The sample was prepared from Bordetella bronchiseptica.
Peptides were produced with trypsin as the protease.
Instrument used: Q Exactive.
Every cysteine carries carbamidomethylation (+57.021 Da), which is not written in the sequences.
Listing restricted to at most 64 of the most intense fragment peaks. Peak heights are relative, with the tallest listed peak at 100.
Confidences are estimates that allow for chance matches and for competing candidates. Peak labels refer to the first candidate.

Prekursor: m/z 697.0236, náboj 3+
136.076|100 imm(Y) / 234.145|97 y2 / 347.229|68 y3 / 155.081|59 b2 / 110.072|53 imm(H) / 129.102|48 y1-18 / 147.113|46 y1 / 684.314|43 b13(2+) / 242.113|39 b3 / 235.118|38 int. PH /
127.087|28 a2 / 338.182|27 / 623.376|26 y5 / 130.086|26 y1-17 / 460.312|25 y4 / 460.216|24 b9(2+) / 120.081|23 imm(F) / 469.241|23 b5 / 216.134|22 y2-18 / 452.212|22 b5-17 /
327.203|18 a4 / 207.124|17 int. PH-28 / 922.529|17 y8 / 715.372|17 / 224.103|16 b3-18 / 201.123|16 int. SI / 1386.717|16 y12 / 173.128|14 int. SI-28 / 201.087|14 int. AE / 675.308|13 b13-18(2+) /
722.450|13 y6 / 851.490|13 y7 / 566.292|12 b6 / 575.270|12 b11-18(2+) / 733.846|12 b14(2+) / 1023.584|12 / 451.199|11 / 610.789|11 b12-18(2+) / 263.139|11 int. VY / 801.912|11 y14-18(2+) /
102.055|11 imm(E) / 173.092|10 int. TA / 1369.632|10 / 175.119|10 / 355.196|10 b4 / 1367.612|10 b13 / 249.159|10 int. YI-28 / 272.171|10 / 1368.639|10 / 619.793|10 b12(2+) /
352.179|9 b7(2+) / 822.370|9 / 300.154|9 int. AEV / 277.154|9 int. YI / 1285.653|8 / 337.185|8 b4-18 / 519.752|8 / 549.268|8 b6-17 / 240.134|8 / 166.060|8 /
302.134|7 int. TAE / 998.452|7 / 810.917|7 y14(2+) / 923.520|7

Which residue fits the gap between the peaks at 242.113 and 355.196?
Peak-to-peak difference 113.083; matches leucine or isoleucine (L/I), residue mass 113.084.

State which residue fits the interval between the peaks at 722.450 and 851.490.
Observed difference: 129.040. Matching residue: glutamate (E). Residue mass: 129.043.

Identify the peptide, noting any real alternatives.
1) PGSINPHTDFTAEVYILSK (prob. 99%)

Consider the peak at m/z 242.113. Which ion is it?
The ion b3 accounts for m/z 242.113: the first 3 residues (PGS), charge 1+.